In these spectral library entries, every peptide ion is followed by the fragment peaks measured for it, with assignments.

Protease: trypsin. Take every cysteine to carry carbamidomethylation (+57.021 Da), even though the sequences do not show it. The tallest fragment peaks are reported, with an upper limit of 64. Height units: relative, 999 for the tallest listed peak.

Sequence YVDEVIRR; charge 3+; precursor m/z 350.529
84.045 57 E-H2O immonium
84.081 94
86.097 394 L/I immonium
91.055 27
101.060 26
101.071 34
110.071 104
112.087 69 R-NH3 immonium
115.087 28
119.050 43
120.081 109
129.102 152
130.086 46
133.043 24
136.075 999 Y immonium
143.118 29
147.044 37
147.112 90
158.092 29 y1-NH3
175.119 285 y1
182.129 151
183.112 196
184.097 26
185.165 29
186.087 45
186.124 56
197.128 33
200.139 213
201.123 36
210.124 83
211.108 29
217.083 26 int(DE-CO)
228.134 48
235.144 188 a2
236.647 266
245.076 49 int(DE)
255.116 27
262.139 44
272.189 72 y4++
288.202 189
290.631 25
306.089 47
314.193 24 y2-NH3
336.710 267 y5++
341.205 61
343.207 66
375.229 80
394.224 457 y6++
396.166 30
400.256 40
400.721 25
427.276 31 y3-NH3
443.758 439 y7++
451.266 59
457.263 34
472.287 503
488.307 39
510.206 58
513.805 29
522.303 41
526.344 24 y4-NH3
581.248 35
636.345 46
770.412 25 y6-NH3
Probability correct: 99%

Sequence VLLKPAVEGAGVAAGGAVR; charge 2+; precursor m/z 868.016
120.081 12
129.102 482
130.087 12
136.076 33
147.113 36
173.128 11
175.118 44 y1
178.053 12
185.128 18
185.165 55 a2
187.144 11
204.086 10
213.160 380 b2
242.158 13
242.186 314 int(LK)
278.827 10
281.221 12
326.243 115 b3
373.153 10
397.210 13 int(PAVE)
454.337 17 b4
459.272 10 y5
536.268 19
551.390 16 b5
573.285 11
601.339 18 y7
622.435 10 b6
641.352 82 y15++
641.842 28
665.286 12
705.399 154 y16++
721.487 11 b7
757.430 45 y9
761.937 48 y17++
768.886 18
776.391 11
782.306 10
818.398 38
828.478 14 y10
858.942 11
859.426 16
885.490 121 y11
886.479 37
904.459 11
1014.533 107 y12
1113.595 47 y13
1184.618 43 y14
1213.640 13
1249.595 10
1264.655 16 y15-NH3
1281.689 999 y15
1409.772 36 y16
1410.796 12
Probability correct: 99%

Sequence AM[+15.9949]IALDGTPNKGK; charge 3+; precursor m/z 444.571
110.072 38
120.081 25
127.087 36
129.102 191 y1-H2O
130.086 45 y1-NH3
131.082 14
136.076 38
138.055 341
143.117 14
147.112 81 y1
149.045 91
155.081 61 b2-CH4SO
157.133 136
159.112 269
167.055 119
169.133 17
171.113 27
173.128 31
175.119 90
185.128 113
187.108 85 y2-NH3
197.128 15
201.122 24
202.052 113
204.134 41 y2
218.150 73
219.080 143 b2
223.064 17
225.042 40
233.132 27
260.196 23
263.159 27
272.166 111 y5++
274.186 16
285.134 33
332.163 39 b3
340.195 64 int(PNK)
341.017 136
342.195 34 y7-H2O++
342.997 15
359.028 999
370.186 29
373.255 85
403.202 15 b4
429.090 110
465.251 38 y9++
472.320 26
491.768 16 y10-H2O++
500.774 54 y10++
543.324 270 y5
557.312 46 y11++
586.363 50
602.308 60
624.331 24 b7-CH4SO
644.363 16
646.370 25
683.380 42 y7-H2O
687.411 27
700.410 195
702.402 42
798.410 32 y8-H2O
816.419 92 y8
929.501 44 y9
1000.529 17 y10
Probability correct: 99%

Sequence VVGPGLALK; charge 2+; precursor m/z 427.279
70.066 90 P immonium
72.081 541 V immonium
74.061 47
84.045 22
84.081 82 K-NH3 immonium
86.097 999 L/I immonium
102.055 31
104.053 102
110.071 43
120.081 434
127.086 13
129.102 141 y1-H2O
130.086 68 y1-NH3
136.075 74
143.118 88 int(GL-CO)
147.113 133 y1
157.097 29 int(VG)
157.133 27
169.133 29
171.113 116 int(GL)
171.149 566 a2
173.128 46
175.119 52
177.102 34
183.112 30
183.148 14
185.164 33
187.144 25
199.144 170 b2
201.123 127
205.099 50
206.100 43
233.128 34
233.164 46
249.159 27
251.121 149
260.195 30 y2
261.123 51
262.118 13
279.115 24
297.190 30
299.698 50 y6++
310.174 31
331.234 43 y3
340.142 13
341.680 36
360.198 77
361.193 15
368.228 32
396.221 42
407.228 226
414.272 62
473.283 50
478.264 33
481.311 40
509.304 31
535.288 108
574.330 112
595.320 35
598.390 46 y6
655.413 274 y7
682.354 54
739.375 101
754.476 29 y8
Probability correct: 95%

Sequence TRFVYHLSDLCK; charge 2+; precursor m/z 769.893
110.071 272 H immonium
120.081 565 F immonium
129.102 960 y1-H2O
130.086 271 y1-NH3
133.043 333 C(cam) immonium
136.076 497 Y immonium
147.112 513 y1
171.149 198
173.129 146 int(LS-CO)
175.119 237
199.180 555
201.124 197 int(LS)
202.081 145
227.175 213
233.163 142
234.124 999
235.107 187
241.129 183 b2-NH3
244.165 190
249.160 167
262.117 664
307.144 840 y2
361.186 571
420.228 452 y3
535.253 181 y4
549.285 253
560.281 966 b9++
602.827 225
616.823 298 b10++
621.297 186
622.288 429 y5
667.354 234 b5
677.348 218
682.841 214
696.832 281 b11++
697.342 210
705.846 229
708.326 187
719.392 222
735.378 150 y6
760.889 534 prec-H2O++
776.414 145 a6
795.356 330
804.415 307 b6
821.366 160
863.440 242
866.397 187
872.423 232 y7
900.428 169
917.504 404 b7
920.444 232
942.434 270
964.432 277
977.478 255
1024.446 162
1041.947 177
1064.522 238
1119.556 883 b9
1161.536 168
1178.562 844
1232.638 341 b10
1277.632 512
1301.645 229
1331.595 218
Probability correct: 99%